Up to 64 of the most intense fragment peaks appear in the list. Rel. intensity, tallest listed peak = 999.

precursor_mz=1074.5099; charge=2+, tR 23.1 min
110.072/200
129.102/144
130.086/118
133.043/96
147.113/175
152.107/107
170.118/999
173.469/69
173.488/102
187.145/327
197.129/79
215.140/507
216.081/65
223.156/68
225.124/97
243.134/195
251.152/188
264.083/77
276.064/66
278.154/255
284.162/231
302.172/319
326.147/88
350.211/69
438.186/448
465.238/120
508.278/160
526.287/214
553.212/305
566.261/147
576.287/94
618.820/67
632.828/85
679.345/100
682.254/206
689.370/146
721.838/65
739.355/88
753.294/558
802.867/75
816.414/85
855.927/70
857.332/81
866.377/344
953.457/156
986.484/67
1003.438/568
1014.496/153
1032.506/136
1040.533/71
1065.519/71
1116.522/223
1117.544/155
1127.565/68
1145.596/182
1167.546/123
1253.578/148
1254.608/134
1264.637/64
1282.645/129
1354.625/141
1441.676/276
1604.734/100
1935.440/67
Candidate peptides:
* ELSK[hydroxyisobutyryl]YSTHLHLAEDC[Carbamidomethyl]MK | good
Calculated monoisotopic mass: 2147.0027 Da | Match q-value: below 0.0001 | Protein: Syntaxin-binding protein 1 (Stxbp1, O08599) | Species: Mus musculus | Measured neutral mass: 2147.005 Da | Residues the ladder does not order: E1-L2, S3-K4
Explained peaks:
110.072,imm(H)
129.102,y1-H2O
130.086,y1-NH3
133.043,imm(C(cam))
147.113,y1
215.140,a2
223.156,int HL-CO
225.124,b2-H2O
243.134,b2
251.152,int HL
276.064,int DC[Carbamidomethyl]
278.154,y2
302.172,a3
326.147,int STH
438.186,y3
465.238,int SK[hydroxyisobutyryl]Y
526.287,b4-H2O
553.212,y4
632.828,b10-H2O++
682.254,y5
689.370,b11-H2O++
753.294,y6
802.867,y13++
855.927,b14++
866.377,y7
953.457,y15++
1003.438,y8
1014.496,b8-H2O
1032.506,b8
1065.519,p-H2O++
1116.522,y9
1127.565,b9-H2O
1145.596,b9
1253.578,y10
1264.637,b10-H2O
1282.645,b10
1354.625,y11
1441.676,y12
1604.734,y13

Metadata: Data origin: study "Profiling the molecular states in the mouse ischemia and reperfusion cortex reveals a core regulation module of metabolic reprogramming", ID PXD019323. Biological source: Mus musculus. The sample was digested using trypsin. Acquisition: HCD on Q Exactive Plus.